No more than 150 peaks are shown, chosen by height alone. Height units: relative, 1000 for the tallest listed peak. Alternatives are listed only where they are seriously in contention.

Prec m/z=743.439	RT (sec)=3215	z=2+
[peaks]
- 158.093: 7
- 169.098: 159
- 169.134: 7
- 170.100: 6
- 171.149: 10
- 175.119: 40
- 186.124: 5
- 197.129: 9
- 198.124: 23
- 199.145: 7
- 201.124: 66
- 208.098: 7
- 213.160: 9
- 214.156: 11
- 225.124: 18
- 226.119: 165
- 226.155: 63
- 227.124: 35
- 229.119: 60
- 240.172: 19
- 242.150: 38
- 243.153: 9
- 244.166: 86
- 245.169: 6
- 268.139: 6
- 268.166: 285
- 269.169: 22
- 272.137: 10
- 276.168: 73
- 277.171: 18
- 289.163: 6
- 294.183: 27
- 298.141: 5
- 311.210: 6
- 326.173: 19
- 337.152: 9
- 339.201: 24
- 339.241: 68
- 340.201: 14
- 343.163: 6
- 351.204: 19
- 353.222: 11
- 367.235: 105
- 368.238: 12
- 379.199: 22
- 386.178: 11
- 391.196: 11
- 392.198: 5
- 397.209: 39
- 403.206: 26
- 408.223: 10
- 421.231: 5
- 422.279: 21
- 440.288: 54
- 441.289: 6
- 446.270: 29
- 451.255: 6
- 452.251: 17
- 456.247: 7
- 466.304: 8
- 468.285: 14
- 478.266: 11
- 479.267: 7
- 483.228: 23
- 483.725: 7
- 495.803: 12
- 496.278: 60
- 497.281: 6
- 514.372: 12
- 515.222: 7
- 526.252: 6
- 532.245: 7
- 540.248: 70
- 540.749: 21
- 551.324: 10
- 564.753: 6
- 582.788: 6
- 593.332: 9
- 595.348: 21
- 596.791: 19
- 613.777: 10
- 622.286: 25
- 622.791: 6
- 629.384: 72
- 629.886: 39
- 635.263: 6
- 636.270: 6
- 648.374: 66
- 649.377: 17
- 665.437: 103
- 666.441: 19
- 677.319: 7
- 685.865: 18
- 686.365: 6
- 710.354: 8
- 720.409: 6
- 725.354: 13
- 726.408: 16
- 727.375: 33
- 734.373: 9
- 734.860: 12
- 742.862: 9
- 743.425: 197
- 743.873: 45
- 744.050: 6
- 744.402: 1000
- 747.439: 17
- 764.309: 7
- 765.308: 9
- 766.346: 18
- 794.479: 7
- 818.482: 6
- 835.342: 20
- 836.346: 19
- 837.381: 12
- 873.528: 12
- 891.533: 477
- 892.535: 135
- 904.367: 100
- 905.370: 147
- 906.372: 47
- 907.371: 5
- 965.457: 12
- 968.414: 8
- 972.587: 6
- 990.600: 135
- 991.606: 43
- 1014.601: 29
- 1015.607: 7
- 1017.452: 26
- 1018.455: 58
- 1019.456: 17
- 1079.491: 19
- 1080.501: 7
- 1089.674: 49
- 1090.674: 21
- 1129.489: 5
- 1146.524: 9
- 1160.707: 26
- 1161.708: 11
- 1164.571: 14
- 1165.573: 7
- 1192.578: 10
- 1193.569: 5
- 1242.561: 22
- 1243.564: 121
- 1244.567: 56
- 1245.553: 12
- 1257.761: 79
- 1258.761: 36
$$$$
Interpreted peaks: y(2) +PK 244.17; y(4) +PV 440.29; y(6) +PK 665.44; y(7) +E 794.48; y(8) +P 891.53; y(8)²⁺ 446.27; y(9) +V 990.60; y(9)²⁺ 495.80; y(10) +V 1089.67; y(11) +A 1160.71; y(12) +P 1257.76; y(12)²⁺ 629.38; b(2) +VE 229.12; b(3) +P 326.17; b(4) +A 397.21; b(5) +V 496.28; b(6) +V 595.35; y(2)-H2O 226.16; y(4)-H2O 422.28; y(8)-H2O 873.53; y(9)-H2O 972.59; b(4)-H2O 379.20; b(5)-H2O 478.27; a(2) 201.12; a(5) 468.29; int(PAV) 268.17; int(PVP) 294.18; int(EPA) 298.14; int(PAVV) 367.24; int(PEPK) 452.25; int(PAVVPE) 593.33; int(PEPKPV) 648.37; y(2) 13C 245.17; int(PAV) 13C 269.17; int(PAVV) 13C 368.24; y(4) 13C 441.29; b(5)-H2O 13C 479.27; b(5) 13C 497.28; y(12)²⁺ 13C 629.89; int(PEPKPV) 13C 649.38; y(6) 13C 666.44; y(8) 13C 892.54; y(9) 13C 991.61; y(10) 13C 1090.67; y(11) 13C 1161.71; y(12) 13C 1258.76
Top candidate: VEPAVVPEPKPVPK
Certainty: 99%
Modifications: none | Elemental formula: C70H116N16O19 | Matched intensity: 42% | Cleavages seen: 9 of 13 | Measured neutral mass: 1484.863 Da | Order not shown by the fragments: V1-E2, P9-K10, P11-V12, P13-K14

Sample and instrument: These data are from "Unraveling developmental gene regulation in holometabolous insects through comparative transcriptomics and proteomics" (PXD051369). The sample analysed here came from Bombyx mori. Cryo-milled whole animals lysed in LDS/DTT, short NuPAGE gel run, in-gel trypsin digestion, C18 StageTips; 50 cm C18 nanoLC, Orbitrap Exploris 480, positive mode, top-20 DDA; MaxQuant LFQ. Digested with trypsin. Precursors were fragmented using HCD; instrument: Orbitrap Exploris 480.